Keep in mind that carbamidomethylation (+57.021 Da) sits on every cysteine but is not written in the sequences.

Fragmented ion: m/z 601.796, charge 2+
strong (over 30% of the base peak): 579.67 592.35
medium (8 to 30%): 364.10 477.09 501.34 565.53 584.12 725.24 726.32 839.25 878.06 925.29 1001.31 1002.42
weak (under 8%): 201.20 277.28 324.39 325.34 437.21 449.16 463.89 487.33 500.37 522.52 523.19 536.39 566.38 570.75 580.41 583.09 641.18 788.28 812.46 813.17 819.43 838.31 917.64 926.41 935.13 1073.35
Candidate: AEYLCQIGDK[+6.0201] - near certain, 99%
Elemental formula: C45[13C]6H81N13O18S | Monoisotopic mass: 1201.5745 Da | Share of listed intensity explained: 43% | Bonds covered: 4 of 9 | From protein: 26S proteasome non-ATPase regulatory subunit 6 (Psmd6, Q99JI4) | Measured neutral mass: 1201.577 Da
Interpreted peaks: 201.20 b2; 325.34 y3; 364.10 b3; 449.16 a4; 477.09 b4; 592.35 precursor-18^2+; 726.32 y6; 839.25 y7; 878.06 b7; 1002.42 y8

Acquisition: The sample material stems from Mus musculus. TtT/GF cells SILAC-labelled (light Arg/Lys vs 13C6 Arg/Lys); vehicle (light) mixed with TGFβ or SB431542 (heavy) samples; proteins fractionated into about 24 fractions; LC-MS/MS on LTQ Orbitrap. The sample: strain: TtT/GF; material: cultured cells; silac mix: vehicle (light) and TGFβ (heavy); fraction: fraction 3. The proteins were cleaved with trypsin. The instrument was LTQ Orbitrap. Low-resolution MS/MS; allow 0.5 m/z on fragment masses.